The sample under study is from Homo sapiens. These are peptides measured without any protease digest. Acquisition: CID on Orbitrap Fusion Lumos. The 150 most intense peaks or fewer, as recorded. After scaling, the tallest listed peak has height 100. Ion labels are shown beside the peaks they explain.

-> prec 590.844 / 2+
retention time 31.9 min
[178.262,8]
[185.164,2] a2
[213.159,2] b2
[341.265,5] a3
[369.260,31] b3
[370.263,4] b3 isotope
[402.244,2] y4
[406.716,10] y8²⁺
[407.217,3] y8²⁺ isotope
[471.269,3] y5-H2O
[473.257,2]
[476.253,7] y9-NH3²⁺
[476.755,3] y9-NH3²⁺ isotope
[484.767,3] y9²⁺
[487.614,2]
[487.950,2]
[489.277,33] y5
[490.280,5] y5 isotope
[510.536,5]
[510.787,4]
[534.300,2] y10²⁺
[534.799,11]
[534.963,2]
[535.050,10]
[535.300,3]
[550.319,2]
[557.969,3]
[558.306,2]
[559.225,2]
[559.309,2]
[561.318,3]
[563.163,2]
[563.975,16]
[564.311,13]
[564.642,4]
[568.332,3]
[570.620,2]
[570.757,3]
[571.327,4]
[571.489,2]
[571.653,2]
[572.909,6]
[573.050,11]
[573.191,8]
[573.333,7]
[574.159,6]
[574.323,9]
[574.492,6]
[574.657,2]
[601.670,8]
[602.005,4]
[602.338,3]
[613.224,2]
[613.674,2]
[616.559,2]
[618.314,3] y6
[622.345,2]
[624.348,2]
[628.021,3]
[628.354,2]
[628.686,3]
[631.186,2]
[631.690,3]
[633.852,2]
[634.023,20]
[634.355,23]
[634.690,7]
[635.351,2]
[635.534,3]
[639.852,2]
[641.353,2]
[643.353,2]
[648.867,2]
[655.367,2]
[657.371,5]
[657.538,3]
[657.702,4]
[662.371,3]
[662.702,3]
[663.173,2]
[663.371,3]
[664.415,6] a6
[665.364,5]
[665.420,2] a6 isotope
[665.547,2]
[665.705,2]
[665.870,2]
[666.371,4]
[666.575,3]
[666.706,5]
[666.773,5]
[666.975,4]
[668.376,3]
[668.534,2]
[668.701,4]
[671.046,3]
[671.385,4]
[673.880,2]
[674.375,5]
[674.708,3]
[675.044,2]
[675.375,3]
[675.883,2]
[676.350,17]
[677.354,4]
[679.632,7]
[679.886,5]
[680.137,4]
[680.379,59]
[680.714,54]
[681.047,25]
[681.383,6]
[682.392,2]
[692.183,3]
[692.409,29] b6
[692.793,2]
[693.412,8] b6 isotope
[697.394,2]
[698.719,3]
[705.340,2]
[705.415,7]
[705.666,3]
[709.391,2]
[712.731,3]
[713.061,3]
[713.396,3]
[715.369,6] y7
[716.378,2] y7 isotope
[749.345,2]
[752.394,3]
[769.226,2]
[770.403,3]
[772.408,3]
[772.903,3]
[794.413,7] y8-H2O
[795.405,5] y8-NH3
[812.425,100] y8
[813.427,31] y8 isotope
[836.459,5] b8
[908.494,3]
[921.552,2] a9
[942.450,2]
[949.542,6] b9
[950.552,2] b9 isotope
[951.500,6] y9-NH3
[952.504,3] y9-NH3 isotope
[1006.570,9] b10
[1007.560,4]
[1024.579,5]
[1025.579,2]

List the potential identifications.
IVRPPESGLGR [99%]

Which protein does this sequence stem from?
Epidermal growth factor receptor kinase substrate 8 (EPS8, Q12929), residues 587 to 597.

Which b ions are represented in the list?
b2, b3, b6, b8, b9 and b10.

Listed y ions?
y4, y5, y6, y7, y8, y9 and y10.